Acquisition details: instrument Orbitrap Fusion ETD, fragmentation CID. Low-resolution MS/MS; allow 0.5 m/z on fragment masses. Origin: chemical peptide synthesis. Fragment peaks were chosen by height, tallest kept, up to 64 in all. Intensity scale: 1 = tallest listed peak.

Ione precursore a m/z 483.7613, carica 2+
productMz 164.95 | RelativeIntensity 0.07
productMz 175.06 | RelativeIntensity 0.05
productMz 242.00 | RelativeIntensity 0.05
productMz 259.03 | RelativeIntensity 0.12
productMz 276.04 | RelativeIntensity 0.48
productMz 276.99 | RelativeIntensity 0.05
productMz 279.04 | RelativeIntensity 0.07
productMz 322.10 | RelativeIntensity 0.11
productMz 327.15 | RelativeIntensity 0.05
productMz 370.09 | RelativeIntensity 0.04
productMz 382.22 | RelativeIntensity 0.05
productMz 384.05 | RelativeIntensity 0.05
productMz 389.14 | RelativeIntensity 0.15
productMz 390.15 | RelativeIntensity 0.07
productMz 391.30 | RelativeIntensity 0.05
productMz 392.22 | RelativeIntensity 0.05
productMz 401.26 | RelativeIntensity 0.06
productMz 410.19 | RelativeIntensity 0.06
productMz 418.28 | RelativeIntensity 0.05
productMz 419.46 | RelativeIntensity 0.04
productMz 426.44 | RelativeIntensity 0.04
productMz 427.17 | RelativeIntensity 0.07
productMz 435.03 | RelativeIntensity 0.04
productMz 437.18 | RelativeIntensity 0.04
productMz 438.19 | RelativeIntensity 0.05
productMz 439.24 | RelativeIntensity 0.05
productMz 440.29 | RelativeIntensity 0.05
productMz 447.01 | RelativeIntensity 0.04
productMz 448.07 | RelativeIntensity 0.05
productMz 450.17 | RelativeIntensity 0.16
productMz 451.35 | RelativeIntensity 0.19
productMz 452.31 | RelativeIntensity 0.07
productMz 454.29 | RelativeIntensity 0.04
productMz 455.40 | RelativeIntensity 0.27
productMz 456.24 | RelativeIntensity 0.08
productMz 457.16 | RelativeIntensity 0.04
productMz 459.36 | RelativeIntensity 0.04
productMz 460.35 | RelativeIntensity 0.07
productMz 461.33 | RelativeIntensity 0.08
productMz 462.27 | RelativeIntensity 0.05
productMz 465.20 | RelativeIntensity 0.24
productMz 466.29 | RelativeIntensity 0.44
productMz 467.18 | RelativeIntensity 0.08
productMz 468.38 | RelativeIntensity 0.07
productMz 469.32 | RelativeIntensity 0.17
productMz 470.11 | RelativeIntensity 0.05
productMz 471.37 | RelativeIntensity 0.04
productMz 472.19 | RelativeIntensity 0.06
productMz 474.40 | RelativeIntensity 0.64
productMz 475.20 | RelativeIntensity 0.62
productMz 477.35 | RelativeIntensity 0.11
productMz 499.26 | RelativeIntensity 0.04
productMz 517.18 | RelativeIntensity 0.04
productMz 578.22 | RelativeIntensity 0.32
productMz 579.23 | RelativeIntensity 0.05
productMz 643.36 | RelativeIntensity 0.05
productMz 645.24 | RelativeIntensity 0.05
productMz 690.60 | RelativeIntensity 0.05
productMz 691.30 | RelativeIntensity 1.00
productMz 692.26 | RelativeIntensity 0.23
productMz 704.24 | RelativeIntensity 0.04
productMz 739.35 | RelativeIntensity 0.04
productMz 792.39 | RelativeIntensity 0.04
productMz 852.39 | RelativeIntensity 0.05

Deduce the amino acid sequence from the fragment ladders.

The precursor at m/z 483.7613, charge 2+, has a neutral mass of 965.508 Da.

y series, reading in from the C-terminus, initial value water plus a proton (19.018):
y1 175.06: +156.04 = R
y2 322.10: +147.04 = F
y3 450.17: +128.07 = K/Q
y4 578.22: +128.05 = K/Q
y5 691.30: +113.08 = L/I
Whole peptide (MH+) minus the last y ion: 275.22 = a gap that could be C(+57.02) + D, or F + K/Q, or K/Q + M(+15.99)

Reading the b ions from the N-terminus, with a proton (1.007) as the start:
b2 276.04: +275.03 = a gap that could be C(+57.02) + D, or F + K/Q, or K/Q + M(+15.99)
b3 389.14: +113.10 = L/I
b4 517.18: +128.04 = K/Q
b5 645.24: +128.06 = K/Q
b6 792.39: +147.15 = F
From the final b ion to the whole peptide (MH+ minus water): 156.11 = R

So far the sequence reads (275.03 Da)L(K/Q)(K/Q)FR, with masses in place of the unread parts. Mass does not tell L from I, so L stands for either.

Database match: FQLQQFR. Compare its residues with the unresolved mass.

275.03: FQ, 275.127 by calculation
Whole peptide: calculated 965.508 Da, measured 965.508.

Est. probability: 99%
Fragment assignments: y5 = 691.30, p-H2O²⁺ = 474.40, b2 = 276.04, y4 = 578.22, y5 13C = 692.26, y3 = 450.17, b3 = 389.14, b2-NH3 = 259.03, y2 = 322.10, y6²⁺ = 410.19, y4 13C = 579.23, y1 = 175.06, b5 = 645.24, b4 = 517.18, b6 = 792.39, b4-H2O = 499.26